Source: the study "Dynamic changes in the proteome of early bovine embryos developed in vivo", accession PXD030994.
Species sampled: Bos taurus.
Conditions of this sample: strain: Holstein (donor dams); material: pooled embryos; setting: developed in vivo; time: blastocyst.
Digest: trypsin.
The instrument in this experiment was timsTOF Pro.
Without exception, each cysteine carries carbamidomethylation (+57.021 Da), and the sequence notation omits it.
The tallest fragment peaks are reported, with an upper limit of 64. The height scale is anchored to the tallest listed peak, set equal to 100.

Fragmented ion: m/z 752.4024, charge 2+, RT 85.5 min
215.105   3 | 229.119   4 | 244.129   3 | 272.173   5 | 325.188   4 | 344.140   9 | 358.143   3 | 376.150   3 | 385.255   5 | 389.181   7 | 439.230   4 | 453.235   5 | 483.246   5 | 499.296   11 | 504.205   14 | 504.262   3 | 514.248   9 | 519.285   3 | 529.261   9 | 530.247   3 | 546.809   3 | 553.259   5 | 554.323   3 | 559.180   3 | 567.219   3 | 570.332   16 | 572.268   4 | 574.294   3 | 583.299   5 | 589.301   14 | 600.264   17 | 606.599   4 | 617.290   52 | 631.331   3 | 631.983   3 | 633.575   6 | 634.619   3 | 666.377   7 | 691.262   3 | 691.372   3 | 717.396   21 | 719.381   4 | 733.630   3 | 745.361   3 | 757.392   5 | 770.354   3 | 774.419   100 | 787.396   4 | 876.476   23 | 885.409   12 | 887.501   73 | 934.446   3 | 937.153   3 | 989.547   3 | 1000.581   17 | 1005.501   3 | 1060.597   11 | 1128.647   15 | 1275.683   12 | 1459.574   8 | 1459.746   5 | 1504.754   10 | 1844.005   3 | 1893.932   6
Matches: {"DIM(ox)QLIGFANLPR": 0.99}
Chemical formula: C67H110N18O19S
Mass error: -0.9 ppm
Bonds covered: 10 of 12
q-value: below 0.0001
Species: Bos taurus
Measured neutral mass: 1502.790 Da
Annotation: y2 272.173; y3 385.255; y4 499.296; y5 570.332; y6 717.396; y7 774.419; y8 887.501; y9 1000.581; y10 1128.647; y11 1275.683; b2 229.119; b3 376.150; b4 504.205; b5 617.290; b7 787.396; b9 1005.501; y7-NH3 757.392; b3-H2O 358.143; b5-NH3 600.264; b6-CH4SO 666.377; a5 589.301; int(IM(ox)Q) 389.181